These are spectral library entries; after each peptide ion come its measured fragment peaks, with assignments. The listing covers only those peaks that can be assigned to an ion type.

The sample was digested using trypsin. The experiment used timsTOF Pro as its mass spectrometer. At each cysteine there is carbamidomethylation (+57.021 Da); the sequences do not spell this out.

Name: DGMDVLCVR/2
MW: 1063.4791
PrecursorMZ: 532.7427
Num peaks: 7
257.1593 101 y2-NH3
417.1888 190 y3-NH3
419.1199 118 b4
434.2141 224 y3
547.2929 541 y4
646.3666 657 y5
761.3925 999 y6
Est. probability: 99%